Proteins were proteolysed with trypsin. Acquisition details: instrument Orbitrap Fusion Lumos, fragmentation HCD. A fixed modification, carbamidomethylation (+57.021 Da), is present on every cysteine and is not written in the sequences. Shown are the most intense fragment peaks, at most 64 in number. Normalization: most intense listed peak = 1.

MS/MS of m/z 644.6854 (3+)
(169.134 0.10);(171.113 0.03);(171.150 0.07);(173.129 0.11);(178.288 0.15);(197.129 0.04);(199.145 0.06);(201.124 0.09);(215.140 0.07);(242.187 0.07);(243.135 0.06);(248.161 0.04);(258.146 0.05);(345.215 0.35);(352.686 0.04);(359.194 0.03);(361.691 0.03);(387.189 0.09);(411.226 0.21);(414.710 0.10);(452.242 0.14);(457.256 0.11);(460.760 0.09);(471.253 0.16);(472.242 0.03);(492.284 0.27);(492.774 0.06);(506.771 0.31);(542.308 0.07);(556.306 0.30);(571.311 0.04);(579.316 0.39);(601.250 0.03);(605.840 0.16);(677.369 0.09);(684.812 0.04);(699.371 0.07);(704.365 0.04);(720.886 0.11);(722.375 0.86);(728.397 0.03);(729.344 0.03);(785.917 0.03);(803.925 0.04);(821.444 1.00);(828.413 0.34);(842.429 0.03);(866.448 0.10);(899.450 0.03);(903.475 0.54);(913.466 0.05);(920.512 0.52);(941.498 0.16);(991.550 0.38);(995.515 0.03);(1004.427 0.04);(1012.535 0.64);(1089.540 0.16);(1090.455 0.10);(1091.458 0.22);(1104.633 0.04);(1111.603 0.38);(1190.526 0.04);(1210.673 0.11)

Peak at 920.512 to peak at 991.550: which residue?
The two peaks differ by 71.038; this matches alanine (A), residue mass 71.037.

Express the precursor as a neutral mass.
The m/z less the proton mass (1.00728), all multiplied by 3, is 1931.034 Da.

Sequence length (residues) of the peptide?
It has 17 residues.

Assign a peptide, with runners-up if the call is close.
VKDDLQELAVVE[Methyl]SFPTK
Conf.: fairly confident

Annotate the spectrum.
{"171.113": "int(AV)", "171.150": "int(VV-CO)", "199.145": "int(VV)", "215.140": "int(EL-CO)", "243.135": "int(EL)", "248.161": "y2", "345.215": "y3", "352.686": "y6-H2O++", "361.691": "y6++", "411.226": "y7++", "414.710": "b7++", "452.242": "y8-NH3++", "460.760": "y8++", "471.253": "b8++", "472.242": "int(KDDL)", "492.284": "y4", "506.771": "b9++", "556.306": "b10++", "571.311": "b5", "579.316": "y5", "605.840": "b11++", "677.369": "b12++", "699.371": "b6", "704.365": "y6-H2O", "720.886": "b13++", "722.375": "y6", "821.444": "y7", "828.413": "b7", "920.512": "y8", "941.498": "b8", "991.550": "y9", "995.515": "b9-NH3", "1012.535": "b9", "1104.633": "y10", "1111.603": "b10", "1210.673": "b11"}

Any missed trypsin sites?
It contains 1, located after K2.

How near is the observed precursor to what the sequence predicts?
Error +4.8 ppm vs. calculated m/z 644.6823.